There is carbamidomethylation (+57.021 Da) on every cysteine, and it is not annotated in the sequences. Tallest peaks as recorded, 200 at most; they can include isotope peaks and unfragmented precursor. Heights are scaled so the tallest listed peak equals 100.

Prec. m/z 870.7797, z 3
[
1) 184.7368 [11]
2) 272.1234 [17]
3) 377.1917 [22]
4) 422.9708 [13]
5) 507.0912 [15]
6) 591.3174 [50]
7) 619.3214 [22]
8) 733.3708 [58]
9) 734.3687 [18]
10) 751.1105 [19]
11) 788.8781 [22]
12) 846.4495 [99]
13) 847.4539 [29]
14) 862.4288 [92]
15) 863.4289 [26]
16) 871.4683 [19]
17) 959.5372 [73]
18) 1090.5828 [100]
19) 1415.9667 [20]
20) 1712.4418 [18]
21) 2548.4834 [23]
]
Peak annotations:
- 377.1917: y3
- 619.3214: y5
- 733.3708: y6
- 846.4495: y7
- 959.5372: y8
- 1090.5828: y9
- 272.1234: b3
- 862.4288: b9
- 734.3687: y6 M+1
- 847.4539: y7 M+1
- 863.4289: b9 M+1
Likeliest peptide: VGDPPPEGLPGFNSGVMLLNLEAMR (90%)
Modified residues: none; Elemental formula: C115H184N30O35S2; Precursor mass error: +7.3 ppm; Explained intensity: 73%; Organism: Mus musculus

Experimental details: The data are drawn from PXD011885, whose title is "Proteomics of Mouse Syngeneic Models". Sample organism: Mus musculus. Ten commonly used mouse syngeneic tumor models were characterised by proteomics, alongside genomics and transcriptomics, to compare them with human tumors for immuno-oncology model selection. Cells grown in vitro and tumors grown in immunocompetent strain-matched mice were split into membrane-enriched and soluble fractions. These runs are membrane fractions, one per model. Sample details: strain: F9; tumor type: teratocarcinoma; extract: membrane-enriched fraction. Proteins were cut into peptides with trypsin. The spectra come from Q Exactive, and fragmentation was by HCD.